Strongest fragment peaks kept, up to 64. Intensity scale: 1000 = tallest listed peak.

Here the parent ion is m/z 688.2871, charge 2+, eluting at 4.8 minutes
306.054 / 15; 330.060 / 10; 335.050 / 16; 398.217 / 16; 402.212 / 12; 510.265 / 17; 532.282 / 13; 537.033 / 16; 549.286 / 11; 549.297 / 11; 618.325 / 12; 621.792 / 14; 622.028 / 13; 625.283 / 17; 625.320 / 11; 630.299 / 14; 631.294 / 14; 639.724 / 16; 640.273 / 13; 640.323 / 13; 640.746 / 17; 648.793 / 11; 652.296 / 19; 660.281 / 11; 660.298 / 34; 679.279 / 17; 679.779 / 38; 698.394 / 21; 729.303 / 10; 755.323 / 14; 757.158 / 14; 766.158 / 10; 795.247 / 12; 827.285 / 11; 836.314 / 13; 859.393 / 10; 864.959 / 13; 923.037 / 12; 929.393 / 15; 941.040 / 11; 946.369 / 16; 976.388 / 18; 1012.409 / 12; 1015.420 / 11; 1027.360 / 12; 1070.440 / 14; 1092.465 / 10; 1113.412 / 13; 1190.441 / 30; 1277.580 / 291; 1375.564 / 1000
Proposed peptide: GKSEEES(ph)AETTK, 85%
Modified residues: phosphorylation on S7
Chemical formula: C51H87N14O28P
Precursor error: +3.2 ppm
Bond coverage: 4 of 11
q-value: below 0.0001
Order not fixed by the main ion series: G1-K2, S3-E6, A8-E9, T10-K12
Fragment ions: 549.29 y5, 660.28 b6, 679.28 prec-H2O 2+, 729.30 b7-H3PO4, 827.29 b7, 1027.36 b9, 1092.47 y10-H3PO4, 1190.44 y10, 1375.56 prec

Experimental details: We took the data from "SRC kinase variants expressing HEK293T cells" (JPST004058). The sample was taken from Homo sapiens. Conditions of this sample: strain: HEK293T; material: cell lysate; extract: TiO2 phosphopeptide enrichment. Proteins were digested with trypsin.